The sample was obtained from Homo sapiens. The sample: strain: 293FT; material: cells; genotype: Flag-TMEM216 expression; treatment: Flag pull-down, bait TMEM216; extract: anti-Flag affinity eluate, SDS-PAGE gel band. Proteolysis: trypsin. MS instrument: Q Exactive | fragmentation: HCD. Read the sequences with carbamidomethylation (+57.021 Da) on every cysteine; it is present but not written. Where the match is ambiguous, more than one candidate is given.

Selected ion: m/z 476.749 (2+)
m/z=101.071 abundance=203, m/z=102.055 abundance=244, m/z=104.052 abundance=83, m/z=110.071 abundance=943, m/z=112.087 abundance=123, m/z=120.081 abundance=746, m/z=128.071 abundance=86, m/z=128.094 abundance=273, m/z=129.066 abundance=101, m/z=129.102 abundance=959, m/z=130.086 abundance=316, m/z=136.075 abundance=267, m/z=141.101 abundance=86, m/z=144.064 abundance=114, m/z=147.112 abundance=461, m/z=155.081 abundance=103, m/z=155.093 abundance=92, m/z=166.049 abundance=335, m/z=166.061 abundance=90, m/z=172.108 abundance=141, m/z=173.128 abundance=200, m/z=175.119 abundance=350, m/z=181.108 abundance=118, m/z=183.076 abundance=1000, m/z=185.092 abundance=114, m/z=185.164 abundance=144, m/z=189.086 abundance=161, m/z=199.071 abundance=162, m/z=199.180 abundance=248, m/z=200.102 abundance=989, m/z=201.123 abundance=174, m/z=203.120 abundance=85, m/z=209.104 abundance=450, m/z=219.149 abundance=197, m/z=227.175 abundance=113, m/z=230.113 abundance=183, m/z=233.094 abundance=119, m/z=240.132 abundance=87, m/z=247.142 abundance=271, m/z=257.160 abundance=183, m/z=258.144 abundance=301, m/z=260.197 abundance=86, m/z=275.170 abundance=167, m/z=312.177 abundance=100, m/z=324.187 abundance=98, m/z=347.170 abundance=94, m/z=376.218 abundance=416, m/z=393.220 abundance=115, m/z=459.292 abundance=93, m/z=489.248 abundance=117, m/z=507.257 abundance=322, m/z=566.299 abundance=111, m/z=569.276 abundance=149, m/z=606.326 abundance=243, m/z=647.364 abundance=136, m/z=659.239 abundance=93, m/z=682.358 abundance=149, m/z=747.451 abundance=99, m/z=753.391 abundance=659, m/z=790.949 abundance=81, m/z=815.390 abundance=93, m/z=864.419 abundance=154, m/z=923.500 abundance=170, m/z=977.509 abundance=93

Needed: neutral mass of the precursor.
951.483 Da; that is (m/z − 1.00728) times 2.

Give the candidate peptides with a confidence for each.
AQFVMTQK (99%)

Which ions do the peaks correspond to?
147.112 y1 | 275.170 y2 | 376.218 y3 | 507.257 y4 | 606.326 y5 | 753.391 y6 | 200.102 b2 | 347.170 b3 | 129.102 y1-H2O | 130.086 y1-NH3 | 257.160 y2-H2O | 258.144 y2-NH3 | 489.248 y4-H2O | 864.419 y7-NH3 | 183.076 b2-NH3 | 172.108 a2 | 219.149 int. FV-CO | 230.113 int. TQ | 233.094 int. MT | 247.142 int. FV | 101.071 Imm-Q | 104.052 Imm-M | 120.081 Imm-F

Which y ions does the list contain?
y1, y2, y3, y4, y5 and y6.

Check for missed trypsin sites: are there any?
Missed sites: 0.

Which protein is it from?
Telomere length regulation protein TEL2 homolog (TELO2, Q9Y4R8), residues 295 to 302.